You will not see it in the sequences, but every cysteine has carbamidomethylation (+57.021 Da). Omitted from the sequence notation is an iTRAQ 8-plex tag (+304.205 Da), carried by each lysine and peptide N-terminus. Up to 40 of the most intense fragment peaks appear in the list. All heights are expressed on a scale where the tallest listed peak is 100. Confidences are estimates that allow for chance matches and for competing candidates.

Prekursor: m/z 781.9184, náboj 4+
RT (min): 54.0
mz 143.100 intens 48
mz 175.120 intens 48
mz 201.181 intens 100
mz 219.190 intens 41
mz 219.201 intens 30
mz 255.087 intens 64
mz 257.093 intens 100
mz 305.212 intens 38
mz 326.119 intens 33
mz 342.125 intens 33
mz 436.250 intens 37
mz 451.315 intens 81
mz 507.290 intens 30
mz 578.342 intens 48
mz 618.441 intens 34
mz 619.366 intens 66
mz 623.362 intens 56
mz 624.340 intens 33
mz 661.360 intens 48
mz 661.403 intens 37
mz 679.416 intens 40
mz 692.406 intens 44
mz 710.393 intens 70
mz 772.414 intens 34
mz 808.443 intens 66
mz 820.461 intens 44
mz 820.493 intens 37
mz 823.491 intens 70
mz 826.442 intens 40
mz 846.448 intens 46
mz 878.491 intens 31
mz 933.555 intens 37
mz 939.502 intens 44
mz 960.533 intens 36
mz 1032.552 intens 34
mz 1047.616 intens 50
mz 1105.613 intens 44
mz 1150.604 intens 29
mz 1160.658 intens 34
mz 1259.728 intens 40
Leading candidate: LSLVCDSAPGPITMDLTGDLEALK (60%)
Fragment ions: 451.315 (y1), 939.502 (y15²⁺), 1150.604 (b8), 623.362 (y9-H2O²⁺), 305.212 (intact tag)

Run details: The biological material was derived from Felis catus. The sample: time: 7 days post-infection. The proteins were cleaved with trypsin. Measurements were performed with TripleTOF 5600 as the instrument.